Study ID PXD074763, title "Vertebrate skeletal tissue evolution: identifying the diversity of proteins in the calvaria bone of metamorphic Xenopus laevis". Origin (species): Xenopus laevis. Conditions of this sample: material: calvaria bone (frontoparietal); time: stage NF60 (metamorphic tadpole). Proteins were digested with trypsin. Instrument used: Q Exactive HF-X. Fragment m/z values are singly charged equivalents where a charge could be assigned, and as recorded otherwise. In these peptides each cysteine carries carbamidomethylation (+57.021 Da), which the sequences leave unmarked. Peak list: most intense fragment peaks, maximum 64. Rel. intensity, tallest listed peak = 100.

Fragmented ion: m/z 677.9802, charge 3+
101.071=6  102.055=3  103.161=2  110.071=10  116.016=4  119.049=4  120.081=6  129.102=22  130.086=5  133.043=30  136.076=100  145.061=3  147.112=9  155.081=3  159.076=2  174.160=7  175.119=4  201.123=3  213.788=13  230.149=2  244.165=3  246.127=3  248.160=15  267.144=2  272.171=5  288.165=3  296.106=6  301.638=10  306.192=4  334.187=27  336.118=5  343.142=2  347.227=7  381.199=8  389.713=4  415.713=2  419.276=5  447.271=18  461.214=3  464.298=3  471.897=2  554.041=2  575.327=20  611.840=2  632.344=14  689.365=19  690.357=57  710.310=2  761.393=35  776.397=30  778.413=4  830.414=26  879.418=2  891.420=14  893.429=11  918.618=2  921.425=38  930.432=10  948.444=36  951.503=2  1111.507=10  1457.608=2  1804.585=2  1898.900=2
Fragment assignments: 147.112: y1 | 248.160: y2 | 347.227: y3 | 632.344: y6 | 689.365: y7 | 776.397: y8 | 891.420: y9 | 948.444: y10 | 1111.507: y11 | 334.187: b3 | 447.271: b4 | 575.327: b5 | 288.165: b5²⁺ | 690.357: b6 | 761.393: b7 | 381.199: b7²⁺ | 921.425: b8 | 461.214: b8²⁺ | 1457.608: b14 | 129.102: y1-H2O | 130.086: y1-NH3 | 230.149: y2-H2O | 930.432: y10-H2O | 306.192: a3 | 419.276: a4 | 893.429: a8 | 145.061: internal-SG | 155.081: internal-GP | 201.123: internal-VT | 336.118: internal-YGD | 343.142: internal-GGPM | 101.071: Imm-Q | 110.071: Imm-H | 133.043: Imm-C(cam) | 136.076: Imm-Y
Suggested sequence: (+26)-LGHIQDACYGDSGGPMVTK
Conf.: probable
Not ruled out: none
Monoisotopic mass: 2030.9190 Da | Intensity explained: 82% | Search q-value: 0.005 | Precursor neutral mass: 2030.919 Da | Residues the ladder does not order: L1-H3, P15-M16